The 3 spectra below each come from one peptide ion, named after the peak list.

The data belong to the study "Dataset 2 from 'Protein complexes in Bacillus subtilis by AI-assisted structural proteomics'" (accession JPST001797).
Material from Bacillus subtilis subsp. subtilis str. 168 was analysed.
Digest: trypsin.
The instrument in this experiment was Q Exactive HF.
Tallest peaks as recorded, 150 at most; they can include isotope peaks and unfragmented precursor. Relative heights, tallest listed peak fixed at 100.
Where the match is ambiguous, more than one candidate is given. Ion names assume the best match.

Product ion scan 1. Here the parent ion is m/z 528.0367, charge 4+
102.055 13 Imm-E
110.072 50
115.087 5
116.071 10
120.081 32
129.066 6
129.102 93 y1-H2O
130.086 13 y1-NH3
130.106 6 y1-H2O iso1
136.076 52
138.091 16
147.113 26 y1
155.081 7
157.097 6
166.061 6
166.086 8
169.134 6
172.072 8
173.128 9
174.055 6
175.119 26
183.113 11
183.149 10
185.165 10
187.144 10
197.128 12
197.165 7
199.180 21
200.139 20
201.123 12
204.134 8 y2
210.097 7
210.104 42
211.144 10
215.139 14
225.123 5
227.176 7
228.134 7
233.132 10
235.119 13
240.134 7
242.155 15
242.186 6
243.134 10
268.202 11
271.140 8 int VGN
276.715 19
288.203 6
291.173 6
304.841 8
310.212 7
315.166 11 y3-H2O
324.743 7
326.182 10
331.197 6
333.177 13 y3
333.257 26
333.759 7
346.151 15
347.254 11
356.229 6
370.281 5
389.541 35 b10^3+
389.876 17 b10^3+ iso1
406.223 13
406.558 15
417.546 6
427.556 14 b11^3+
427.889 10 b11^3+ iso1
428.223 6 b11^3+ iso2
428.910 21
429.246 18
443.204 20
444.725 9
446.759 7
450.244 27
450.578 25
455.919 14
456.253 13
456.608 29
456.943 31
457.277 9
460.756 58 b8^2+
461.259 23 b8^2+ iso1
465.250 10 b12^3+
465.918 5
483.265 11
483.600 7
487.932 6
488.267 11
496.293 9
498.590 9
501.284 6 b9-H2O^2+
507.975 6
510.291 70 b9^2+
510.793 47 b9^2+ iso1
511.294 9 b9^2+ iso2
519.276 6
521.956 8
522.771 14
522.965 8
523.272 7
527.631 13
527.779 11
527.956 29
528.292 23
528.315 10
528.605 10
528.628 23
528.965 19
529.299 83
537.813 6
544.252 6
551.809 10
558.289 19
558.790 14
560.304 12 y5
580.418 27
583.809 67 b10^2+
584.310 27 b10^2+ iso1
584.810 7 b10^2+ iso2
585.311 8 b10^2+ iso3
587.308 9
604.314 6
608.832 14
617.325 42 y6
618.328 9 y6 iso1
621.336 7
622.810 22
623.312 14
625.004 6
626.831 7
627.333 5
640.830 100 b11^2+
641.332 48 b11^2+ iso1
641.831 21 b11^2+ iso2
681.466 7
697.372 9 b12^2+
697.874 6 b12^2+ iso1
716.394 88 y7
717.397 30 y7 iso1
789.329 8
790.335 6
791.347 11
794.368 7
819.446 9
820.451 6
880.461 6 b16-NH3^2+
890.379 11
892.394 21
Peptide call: RPRPNVAEVM[+15.9949]NIVGNIEGK
Confidence: high

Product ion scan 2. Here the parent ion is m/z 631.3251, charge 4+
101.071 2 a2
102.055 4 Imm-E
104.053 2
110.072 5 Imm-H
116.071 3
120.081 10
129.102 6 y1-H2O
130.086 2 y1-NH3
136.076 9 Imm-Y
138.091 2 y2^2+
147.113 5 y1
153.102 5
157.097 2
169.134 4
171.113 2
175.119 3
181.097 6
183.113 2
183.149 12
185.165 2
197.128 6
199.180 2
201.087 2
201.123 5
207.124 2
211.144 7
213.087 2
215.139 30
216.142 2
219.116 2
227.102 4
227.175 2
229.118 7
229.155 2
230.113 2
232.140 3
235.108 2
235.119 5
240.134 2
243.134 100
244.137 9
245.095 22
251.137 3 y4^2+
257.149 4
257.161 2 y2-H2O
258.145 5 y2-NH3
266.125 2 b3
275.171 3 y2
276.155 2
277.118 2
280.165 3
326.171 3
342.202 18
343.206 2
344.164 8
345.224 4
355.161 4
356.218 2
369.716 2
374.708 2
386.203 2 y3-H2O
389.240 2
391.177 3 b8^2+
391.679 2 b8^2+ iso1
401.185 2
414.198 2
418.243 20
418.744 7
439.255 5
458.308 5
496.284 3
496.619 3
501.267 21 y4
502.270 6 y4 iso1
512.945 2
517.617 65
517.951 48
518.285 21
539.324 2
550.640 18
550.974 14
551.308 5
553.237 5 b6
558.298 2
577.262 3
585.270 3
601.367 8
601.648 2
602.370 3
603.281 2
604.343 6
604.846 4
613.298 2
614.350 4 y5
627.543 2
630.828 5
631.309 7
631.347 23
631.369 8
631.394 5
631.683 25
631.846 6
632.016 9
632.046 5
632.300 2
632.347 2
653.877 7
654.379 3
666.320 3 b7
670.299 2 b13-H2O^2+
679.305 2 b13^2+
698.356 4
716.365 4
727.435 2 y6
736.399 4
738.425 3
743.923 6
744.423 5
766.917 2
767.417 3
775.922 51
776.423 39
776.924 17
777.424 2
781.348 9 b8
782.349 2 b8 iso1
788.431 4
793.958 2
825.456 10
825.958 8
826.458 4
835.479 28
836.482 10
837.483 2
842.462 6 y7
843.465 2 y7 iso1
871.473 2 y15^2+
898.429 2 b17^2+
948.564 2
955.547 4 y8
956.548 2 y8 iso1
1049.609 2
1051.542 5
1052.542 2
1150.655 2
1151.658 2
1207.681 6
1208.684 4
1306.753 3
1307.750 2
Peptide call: GAHSAEIDPSTQYPIIDLLPEQK
Confidence: high

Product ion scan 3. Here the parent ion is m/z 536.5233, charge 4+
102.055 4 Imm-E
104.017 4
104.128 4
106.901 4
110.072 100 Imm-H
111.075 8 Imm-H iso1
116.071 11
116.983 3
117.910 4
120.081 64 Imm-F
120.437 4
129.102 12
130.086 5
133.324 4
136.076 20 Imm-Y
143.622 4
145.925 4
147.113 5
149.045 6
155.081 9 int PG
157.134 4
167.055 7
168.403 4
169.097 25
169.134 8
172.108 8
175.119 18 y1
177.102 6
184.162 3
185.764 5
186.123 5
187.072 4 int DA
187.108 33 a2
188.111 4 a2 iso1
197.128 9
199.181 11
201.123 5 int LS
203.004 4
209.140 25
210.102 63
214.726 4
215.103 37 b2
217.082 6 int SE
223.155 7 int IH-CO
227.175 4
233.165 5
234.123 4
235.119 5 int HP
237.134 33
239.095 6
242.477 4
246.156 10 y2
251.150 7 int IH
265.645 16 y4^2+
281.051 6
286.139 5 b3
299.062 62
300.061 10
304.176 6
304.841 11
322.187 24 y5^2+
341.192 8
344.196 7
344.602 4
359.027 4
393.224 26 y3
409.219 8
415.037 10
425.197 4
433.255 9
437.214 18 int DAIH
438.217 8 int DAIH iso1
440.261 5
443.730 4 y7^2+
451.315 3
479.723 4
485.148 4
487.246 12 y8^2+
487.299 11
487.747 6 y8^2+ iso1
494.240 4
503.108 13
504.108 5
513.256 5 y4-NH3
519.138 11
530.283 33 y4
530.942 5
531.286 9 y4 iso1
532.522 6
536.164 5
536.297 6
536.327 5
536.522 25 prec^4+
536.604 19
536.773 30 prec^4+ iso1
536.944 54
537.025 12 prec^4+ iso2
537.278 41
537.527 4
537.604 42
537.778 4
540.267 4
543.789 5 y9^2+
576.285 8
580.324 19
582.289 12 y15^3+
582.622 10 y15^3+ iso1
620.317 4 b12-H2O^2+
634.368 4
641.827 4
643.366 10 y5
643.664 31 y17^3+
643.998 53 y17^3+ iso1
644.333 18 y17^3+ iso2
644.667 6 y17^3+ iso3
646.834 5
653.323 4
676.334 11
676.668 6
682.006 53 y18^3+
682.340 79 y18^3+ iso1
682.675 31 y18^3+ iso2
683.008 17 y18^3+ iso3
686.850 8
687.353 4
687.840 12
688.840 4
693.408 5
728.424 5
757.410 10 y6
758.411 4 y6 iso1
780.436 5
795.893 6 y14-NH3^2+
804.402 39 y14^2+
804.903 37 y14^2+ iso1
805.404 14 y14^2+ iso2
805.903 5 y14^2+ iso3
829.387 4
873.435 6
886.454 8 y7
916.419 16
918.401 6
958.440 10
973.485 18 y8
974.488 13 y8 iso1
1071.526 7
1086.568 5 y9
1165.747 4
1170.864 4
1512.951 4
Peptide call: VDAIHPGYGFLSENIHFAR
Confidence: high